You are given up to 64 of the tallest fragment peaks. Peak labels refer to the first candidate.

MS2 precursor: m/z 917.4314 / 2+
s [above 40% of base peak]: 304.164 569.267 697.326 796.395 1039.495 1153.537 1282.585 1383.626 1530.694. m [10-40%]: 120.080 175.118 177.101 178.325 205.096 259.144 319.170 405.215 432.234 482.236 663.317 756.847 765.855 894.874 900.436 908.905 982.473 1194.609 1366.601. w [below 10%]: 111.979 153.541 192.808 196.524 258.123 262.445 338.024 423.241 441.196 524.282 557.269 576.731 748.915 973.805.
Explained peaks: y12 (1383.626) | y10 (1153.537) | y9 (1039.495) | y11 (1282.585) | y6 (697.326) | y7 (796.395) | y5 (569.267) | b3 (304.164) | y13 (1530.694) | y8 (982.473) | b2 (205.096) | y3 (319.170) | a2 (177.101) | y4 (482.236) | y13++ (765.855) | imm. F (120.080) | y1 (175.118) | y13-H2O++ (756.847) | y12-NH3 (1366.601) | b6-H2O (663.317)
Sequence: GFVFTENGWVQSYGSR
Est. probability: 99%
Mods: none
Theoretical neutral mass: 1832.8482 Da
Error: +0.0 ppm
Backbone bonds with an ion: 13 of 15
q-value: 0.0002
Residues whose order the peaks leave open: G1-F2, G14-S15

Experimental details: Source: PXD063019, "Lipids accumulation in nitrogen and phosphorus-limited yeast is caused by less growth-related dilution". Organisms in this study: Yarrowia lipolytica and Rhodotorula toruloides. Conditions of this sample: strain: IFO0880; material: cells; method: label-free data-dependent acquisition, Orbitrap Fusion Lumos. The digest was prepared with trypsin. Fragmentation = HCD.